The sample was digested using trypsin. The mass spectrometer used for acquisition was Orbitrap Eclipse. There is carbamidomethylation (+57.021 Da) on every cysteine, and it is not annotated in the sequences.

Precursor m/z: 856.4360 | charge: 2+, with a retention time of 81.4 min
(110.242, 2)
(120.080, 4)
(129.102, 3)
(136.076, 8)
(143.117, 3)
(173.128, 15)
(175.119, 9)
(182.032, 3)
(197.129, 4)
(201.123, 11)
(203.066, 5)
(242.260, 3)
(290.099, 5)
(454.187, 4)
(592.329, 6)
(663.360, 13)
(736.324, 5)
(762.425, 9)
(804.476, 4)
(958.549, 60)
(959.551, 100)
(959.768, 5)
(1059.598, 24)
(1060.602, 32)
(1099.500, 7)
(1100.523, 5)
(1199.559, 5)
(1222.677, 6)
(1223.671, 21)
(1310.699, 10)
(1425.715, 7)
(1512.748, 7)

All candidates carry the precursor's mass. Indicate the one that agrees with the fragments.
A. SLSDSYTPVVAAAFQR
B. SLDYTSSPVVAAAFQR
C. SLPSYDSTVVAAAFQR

Candidate A: SLSDSYTPVVAAAFQR. Matched b and y ion counts: 8 for A, 6 for B and 5 for C.

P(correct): 0.99
What each peak is: 958.549 -> y9, 1060.602 -> y10 M+1, 1059.598 -> y10, 173.128 -> a2, 663.360 -> y6, 201.123 -> b2, 175.119 -> y1, 762.425 -> y7, 136.076 -> imm(Y), 1222.677 -> y11, 592.329 -> y5, 290.099 -> int. SDS, 203.066 -> int. SD, 736.324 -> b7-H2O, 197.129 -> int. PV, 120.080 -> imm(F)